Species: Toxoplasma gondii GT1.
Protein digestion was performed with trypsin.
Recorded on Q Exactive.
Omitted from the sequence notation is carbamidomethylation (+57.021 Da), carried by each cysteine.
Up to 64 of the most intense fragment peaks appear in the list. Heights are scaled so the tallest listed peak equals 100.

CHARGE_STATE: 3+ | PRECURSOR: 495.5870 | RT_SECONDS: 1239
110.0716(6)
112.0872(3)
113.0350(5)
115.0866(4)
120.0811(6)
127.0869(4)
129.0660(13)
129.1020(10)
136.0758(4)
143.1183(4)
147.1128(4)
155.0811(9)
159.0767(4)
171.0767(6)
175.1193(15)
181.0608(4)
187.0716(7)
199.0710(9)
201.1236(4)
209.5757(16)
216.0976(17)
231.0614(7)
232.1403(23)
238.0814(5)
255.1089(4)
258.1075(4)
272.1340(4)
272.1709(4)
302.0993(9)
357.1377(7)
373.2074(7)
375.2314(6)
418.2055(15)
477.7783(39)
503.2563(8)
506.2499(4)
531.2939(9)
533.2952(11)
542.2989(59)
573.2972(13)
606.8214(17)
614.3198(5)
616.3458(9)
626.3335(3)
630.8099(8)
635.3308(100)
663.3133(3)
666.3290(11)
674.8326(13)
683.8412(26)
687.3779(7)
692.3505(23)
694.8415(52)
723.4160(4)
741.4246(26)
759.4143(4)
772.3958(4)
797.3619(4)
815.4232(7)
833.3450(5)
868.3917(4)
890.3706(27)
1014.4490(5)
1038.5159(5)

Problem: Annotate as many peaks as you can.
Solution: y_12 2+ = 635.3308; y_10 2+ = 542.2989; y_9 2+ = 477.7783; y_13-NH3 2+ = 683.8412; y_7 = 741.4246; y_13 2+ = 692.3505; y_2 = 232.1403; b_2 = 216.0976; y_11 2+ = 606.8214; y_1 = 175.1193; y_4 = 418.2055; y_10-H2O 2+ = 533.2952; y_5 = 531.2939; b_2-NH3 = 199.0710; internal-GE = 187.0716; y_7-H2O = 723.4160; internal-GE-CO = 159.0767; b_3-H2O = 255.1089; imm R-NH3 = 112.0872

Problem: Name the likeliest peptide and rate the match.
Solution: TNGEEGRPLLGEGR
Reliability: very high

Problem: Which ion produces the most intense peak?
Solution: The annotation at m/z 635.3308 is y_12 2+, which stands for the last 12 residues (GEEGRPLLGEGR), charge 2+.